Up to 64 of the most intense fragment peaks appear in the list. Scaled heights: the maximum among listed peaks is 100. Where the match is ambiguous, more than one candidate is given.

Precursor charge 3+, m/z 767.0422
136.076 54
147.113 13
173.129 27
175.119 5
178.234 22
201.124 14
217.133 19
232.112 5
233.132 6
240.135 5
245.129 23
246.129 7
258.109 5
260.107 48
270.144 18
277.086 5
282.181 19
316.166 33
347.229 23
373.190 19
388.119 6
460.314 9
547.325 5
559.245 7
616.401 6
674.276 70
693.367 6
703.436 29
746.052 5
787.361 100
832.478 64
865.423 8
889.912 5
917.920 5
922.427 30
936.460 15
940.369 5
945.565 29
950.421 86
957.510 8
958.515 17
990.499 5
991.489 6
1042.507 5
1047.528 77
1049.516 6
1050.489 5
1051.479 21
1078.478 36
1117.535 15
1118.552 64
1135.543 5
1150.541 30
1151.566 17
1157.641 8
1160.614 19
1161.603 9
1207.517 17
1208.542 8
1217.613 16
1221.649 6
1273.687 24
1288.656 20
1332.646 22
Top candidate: TREGN(+0.98)DLYQEM(+15.99)IESGVISLK
Estimated confidence: highly likely, 95%
Not ruled out: none
Modifications: deamidation on N5 and oxidation on M11
Elemental formula: C97H159N25O37S
Calculated mass: 2298.1049 Da
Intensity explained: 48%
Backbone bonds with an ion: 13 of 19
Order taken from the database: T1-N5, G15-V16, S18-L19
Matched peaks: 136.076 [imm. Y], 147.113 [y1], 173.129 [int IS-28], 201.124 [int IS], 258.109 [int QE], 277.086 [int EM(+15.99)], 347.229 [y3], 460.314 [y4], 559.245 [b5], 616.401 [y6], 674.276 [b6], 703.436 [y7], 787.361 [b7], 832.478 [y8], 922.427 [a8], 945.565 [y9], 950.421 [b8], 1050.489 [a9], 1078.478 [b9], 1157.641 [y11-64], 1207.517 [b10], 1221.649 [y11]

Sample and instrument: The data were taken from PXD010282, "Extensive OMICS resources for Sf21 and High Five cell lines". The study's record names Spodoptera frugiperda and Trichoplusia ni. Digestion: trypsin. Fragment m/z values are singly charged equivalents where a charge could be assigned, and as recorded otherwise.